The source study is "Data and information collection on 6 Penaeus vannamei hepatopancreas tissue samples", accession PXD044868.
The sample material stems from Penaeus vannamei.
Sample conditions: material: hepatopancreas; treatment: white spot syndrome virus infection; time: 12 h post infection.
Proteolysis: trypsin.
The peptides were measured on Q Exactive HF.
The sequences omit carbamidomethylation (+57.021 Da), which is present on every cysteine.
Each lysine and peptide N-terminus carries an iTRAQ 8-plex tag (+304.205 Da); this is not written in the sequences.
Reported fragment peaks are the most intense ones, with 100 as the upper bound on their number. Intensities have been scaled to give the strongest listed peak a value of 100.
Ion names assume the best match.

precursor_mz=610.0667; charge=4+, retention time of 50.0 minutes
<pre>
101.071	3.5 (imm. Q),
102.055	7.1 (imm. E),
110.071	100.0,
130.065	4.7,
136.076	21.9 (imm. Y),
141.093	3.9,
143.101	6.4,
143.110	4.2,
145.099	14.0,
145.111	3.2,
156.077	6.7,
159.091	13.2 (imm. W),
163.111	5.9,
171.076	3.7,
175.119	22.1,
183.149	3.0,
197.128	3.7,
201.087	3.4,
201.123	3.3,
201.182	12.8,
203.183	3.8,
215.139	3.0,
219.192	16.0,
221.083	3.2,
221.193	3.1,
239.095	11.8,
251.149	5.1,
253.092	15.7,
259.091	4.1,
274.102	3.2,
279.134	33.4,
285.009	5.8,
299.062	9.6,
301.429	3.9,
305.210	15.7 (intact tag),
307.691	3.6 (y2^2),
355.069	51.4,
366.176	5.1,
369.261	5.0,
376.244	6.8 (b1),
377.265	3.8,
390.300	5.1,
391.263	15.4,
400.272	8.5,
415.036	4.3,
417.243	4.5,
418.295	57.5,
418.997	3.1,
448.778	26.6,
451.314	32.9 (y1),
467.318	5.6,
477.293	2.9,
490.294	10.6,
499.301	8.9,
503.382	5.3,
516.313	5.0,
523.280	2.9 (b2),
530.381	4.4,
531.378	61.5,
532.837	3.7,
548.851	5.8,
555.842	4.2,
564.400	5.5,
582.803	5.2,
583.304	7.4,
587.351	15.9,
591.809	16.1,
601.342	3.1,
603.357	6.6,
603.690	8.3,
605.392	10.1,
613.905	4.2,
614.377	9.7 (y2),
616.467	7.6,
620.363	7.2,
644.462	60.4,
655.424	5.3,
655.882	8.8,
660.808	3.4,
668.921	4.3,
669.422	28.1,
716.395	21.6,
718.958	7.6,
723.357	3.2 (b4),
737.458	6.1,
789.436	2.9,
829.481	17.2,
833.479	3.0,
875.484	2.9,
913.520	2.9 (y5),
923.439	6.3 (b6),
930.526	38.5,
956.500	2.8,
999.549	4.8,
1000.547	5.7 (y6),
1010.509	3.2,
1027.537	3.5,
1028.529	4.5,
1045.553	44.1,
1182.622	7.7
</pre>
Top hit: AM(ox)AEEAWQTVSEGLYK (confidence 90%)
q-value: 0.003
Protein: Angiotensin-converting enzyme (C7M84_002895, A0A3R7PPB7)
Residues whose order the peaks leave open: A3-E4, E5-A6, W7-V10, E12-L14